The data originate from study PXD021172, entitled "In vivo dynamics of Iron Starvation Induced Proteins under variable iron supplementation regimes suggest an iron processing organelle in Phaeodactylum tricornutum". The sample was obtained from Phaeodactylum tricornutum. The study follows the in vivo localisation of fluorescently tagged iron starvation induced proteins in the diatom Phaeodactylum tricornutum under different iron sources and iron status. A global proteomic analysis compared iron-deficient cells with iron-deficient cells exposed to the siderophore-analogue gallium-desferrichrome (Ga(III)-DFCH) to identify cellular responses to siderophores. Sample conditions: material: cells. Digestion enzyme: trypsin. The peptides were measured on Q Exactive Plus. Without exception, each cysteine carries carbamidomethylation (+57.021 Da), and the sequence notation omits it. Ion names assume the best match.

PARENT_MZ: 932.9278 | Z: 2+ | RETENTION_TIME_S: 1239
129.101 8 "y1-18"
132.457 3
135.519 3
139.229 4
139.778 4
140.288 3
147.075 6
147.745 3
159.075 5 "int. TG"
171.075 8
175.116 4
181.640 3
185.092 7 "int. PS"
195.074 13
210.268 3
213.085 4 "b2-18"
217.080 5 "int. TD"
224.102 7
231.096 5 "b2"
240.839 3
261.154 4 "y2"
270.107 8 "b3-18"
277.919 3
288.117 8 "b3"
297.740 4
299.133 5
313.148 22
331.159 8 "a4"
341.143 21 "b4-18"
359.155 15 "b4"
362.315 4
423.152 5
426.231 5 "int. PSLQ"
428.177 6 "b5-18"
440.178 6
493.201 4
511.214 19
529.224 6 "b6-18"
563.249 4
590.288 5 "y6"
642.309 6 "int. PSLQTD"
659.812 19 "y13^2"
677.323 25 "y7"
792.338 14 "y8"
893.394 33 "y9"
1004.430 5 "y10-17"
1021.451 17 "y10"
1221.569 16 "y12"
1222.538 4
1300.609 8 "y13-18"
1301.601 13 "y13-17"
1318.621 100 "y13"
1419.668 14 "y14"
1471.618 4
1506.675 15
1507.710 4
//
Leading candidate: ETGASTPSLQTDSSGNANK (confidence 99%)
Chemical formula: C73H121N23O34 | Theoretical neutral mass: 1863.8446 Da | Precursor mass error: -1.9 ppm | Backbone bonds with an ion: 12 of 18 | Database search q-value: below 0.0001 | Measured neutral mass: 1863.841 Da | Stretches of unproven order: E1-T2, S8-L9, S14-A17, N18-K19